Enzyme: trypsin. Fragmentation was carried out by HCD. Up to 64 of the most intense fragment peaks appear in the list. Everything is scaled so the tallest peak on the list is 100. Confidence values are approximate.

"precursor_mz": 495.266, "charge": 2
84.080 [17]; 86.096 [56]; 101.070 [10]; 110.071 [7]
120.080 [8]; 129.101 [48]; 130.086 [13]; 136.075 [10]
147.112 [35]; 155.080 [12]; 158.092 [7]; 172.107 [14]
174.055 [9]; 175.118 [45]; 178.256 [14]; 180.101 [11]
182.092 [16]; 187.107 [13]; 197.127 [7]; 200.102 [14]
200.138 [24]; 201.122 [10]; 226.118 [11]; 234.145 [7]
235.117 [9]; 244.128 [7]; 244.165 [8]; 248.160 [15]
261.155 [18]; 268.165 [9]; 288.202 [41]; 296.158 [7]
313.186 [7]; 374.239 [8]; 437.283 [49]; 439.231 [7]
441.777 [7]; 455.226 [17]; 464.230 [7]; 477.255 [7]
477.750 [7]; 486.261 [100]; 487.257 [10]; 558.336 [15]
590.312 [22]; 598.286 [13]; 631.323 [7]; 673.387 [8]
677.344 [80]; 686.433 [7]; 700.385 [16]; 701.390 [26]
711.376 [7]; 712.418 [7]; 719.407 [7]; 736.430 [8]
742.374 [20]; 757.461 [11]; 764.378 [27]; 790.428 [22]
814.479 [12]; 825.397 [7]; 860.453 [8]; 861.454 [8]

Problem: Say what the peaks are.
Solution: 84.080 -> imm K-NH3, 86.096 -> imm L/I, 101.070 -> a1, 129.101 -> y1-H2O, 130.086 -> y1-NH3, 147.112 -> y1, 172.107 -> a2, 182.092 -> b2-H2O, 200.102 -> b2, 201.122 -> IS internal, 244.128 -> y2-NH3, 261.155 -> y2, 296.158 -> b3-NH3, 313.186 -> b3, 374.239 -> y3, 486.261 -> parent-H2O++, 590.312 -> y5, 598.286 -> b6-H2O, 677.344 -> y6, 790.428 -> y7

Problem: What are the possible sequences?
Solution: {"QAISSELNK": 0.99}

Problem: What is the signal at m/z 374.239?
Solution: At m/z 374.239: y3, corresponding to the last 3 residues (LNK), charge 1+.

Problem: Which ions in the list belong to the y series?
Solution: y1, y2, y3, y5, y6 and y7.